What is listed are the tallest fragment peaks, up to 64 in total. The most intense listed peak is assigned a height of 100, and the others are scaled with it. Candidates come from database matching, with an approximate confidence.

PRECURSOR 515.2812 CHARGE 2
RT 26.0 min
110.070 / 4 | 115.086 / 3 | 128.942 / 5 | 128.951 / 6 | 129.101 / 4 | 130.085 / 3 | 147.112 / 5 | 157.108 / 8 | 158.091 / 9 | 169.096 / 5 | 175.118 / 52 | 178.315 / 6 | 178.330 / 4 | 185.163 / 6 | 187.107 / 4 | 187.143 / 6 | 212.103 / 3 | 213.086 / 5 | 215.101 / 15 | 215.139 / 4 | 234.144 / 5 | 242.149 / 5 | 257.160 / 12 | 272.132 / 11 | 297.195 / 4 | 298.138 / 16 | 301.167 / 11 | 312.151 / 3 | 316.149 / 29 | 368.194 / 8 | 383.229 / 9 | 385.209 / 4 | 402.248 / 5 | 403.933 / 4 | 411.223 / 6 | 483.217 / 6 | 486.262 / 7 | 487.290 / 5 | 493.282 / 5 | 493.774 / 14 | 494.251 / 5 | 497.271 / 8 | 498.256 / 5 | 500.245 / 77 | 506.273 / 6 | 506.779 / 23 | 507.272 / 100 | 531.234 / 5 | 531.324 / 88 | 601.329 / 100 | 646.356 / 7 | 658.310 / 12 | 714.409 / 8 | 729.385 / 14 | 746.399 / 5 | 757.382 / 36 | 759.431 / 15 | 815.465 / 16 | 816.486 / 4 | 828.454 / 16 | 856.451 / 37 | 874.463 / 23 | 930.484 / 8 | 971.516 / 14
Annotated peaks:
  147.112 y1
  234.144 y2
  601.329 y6
  301.167 y6^2
  714.409 y7
  815.465 y8
  930.484 y9
  215.101 b2
  316.149 b3
  129.101 y1-H2O
  130.085 y1-NH3
  486.262 y5-H2O
  298.138 b3-H2O
  411.223 b4-H2O
  187.107 a2
  506.273 precursor-H2O^2
  368.194 internal PAAQ
  383.229 internal TLPA
Best hit: VDTLPAAQSK
Match confidence: high, 99%
Could also be: none close
Molecular formula: C44H76N12O16 | Share of listed intensity explained: 27% | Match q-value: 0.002 | Measured neutral mass: 1028.548 Da

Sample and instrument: Organisms in this study: Yarrowia lipolytica and Rhodotorula toruloides. Sample details: strain: IFO0880; material: cells; method: label-free data-dependent acquisition, Orbitrap Fusion Lumos. Proteins were cut into peptides with trypsin. The data were collected using HCD fragmentation.